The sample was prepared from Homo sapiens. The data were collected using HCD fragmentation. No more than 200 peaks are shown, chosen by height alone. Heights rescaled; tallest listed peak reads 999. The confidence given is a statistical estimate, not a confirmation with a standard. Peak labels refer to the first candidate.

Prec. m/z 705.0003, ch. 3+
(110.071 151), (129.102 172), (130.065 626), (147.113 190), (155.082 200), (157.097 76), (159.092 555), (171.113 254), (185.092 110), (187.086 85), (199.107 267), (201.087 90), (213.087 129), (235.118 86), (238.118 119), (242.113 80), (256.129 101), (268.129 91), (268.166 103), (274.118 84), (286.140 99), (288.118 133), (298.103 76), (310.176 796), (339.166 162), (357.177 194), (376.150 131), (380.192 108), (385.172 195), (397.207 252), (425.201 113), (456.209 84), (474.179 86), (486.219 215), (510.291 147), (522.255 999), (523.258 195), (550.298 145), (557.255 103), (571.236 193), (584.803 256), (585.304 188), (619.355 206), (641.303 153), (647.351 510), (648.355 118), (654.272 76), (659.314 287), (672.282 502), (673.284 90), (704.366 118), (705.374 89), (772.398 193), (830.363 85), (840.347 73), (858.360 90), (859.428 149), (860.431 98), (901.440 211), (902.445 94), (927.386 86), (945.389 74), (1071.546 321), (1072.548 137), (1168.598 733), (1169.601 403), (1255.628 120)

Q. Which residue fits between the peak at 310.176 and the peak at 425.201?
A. A residue mass of 115.027, that of aspartate (D), matches the observed gap of 115.025.

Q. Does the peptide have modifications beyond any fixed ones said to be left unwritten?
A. Negative.

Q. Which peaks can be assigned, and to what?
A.
147.113 → y1 +K
310.176 → y2 +Y
425.201 → y3 +D
522.255 → y4 +P
659.314 → y5 +H
772.398 → y6 +L
901.440 → y7 +E
1071.546 → y9 +GL
1168.598 → y10 +P
584.803 → y10++
1255.628 → y11 +S
199.107 → b2 +TP
286.140 → b3 +S
357.177 → b4 +A
486.219 → b5 +E
557.255 → b6 +A
672.282 → b7 +D
858.360 → b8 +W
945.389 → b9 +S
129.102 → y1-H2O
641.303 → y5-H2O
268.129 → b3-H2O
339.166 → b4-H2O
654.272 → b7-H2O
840.347 → b8-H2O
927.386 → b9-H2O
171.113 → a2
830.363 → a8
155.082 → int PG
157.097 → int PS-CO
185.092 → int PS
201.087 → int AE
213.087 → int PD
235.118 → int HP
238.118 → int PSA-H2O
242.113 → int SPG
256.129 → int PSA
268.166 → int PGL
274.118 → int WS
288.118 → int SAE
376.150 → int PDY
380.192 → int ELH
385.172 → int PSAE
397.207 → int PGLE
456.209 → int PSAEA
510.291 → int PGLEL
571.236 → int PSAEAD
647.351 → int PGLELH
110.071 → imm H
159.092 → imm W
523.258 → y4 isotope
585.304 → y10++ isotope
648.355 → int PGLELH isotope
673.284 → b7 isotope
902.445 → y7 isotope
1072.548 → y9 isotope
1169.601 → y10 isotope

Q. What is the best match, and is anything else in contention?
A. TPSAEADWSPGLELHPDYK (confidence 95%)

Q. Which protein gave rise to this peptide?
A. Deoxynucleoside triphosphate triphosphohydrolase SAMHD1 (SAMHD1, Q9Y3Z3), residues 25 to 43.

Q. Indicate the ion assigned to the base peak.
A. The peak at m/z 522.255 comes from y4, that is, the last 4 residues (PDYK), charge 1+.